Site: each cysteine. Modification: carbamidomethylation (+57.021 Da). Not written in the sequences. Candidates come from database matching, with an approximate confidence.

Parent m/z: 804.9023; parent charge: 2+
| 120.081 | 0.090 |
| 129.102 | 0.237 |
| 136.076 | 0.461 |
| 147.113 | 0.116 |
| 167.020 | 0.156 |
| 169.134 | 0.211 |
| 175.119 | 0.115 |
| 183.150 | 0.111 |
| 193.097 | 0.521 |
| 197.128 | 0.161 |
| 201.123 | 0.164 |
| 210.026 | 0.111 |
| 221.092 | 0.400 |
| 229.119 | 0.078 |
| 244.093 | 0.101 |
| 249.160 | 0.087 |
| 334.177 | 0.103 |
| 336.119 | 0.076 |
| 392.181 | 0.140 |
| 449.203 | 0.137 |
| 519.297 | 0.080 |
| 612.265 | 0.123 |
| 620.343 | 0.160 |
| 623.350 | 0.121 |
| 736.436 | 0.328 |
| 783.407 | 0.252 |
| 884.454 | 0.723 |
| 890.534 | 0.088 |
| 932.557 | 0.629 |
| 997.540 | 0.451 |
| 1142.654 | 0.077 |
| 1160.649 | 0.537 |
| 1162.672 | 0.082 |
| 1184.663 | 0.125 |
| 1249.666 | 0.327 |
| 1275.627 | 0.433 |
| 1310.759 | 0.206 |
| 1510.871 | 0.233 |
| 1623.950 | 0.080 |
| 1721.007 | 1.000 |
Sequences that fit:
- GYIDYITYTQMLK | 99%
Modifications: none
Cleavages seen: 9 of 12
Taxon: Nematostella vectensis
Measured neutral mass: 1607.790 Da
Order not shown by the fragments: G1-Y2, Q10-L12
Assigned peaks: 129.102 -> y(1)-18 | 136.076 -> imm Y | 147.113 -> y(1) | 193.097 -> a(2) | 201.123 -> internal-ID-28 | 221.092 -> b(2) | 229.119 -> internal-ID | 334.177 -> b(3) | 392.181 -> internal-YID | 449.203 -> b(4) | 519.297 -> y(4) | 612.265 -> b(5) | 620.343 -> y(5) | 783.407 -> y(6) | 884.454 -> y(7) | 997.540 -> y(8) | 1275.627 -> y(10)

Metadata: The sample material stems from Nematostella vectensis. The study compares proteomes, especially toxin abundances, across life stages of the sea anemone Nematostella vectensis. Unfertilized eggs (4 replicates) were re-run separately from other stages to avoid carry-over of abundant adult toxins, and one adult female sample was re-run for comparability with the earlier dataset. Peptides were produced with trypsin as the protease. MS instrument: Q Exactive. Processing: isotope clusters collapsed and converted to charge 1; other peaks left as measured.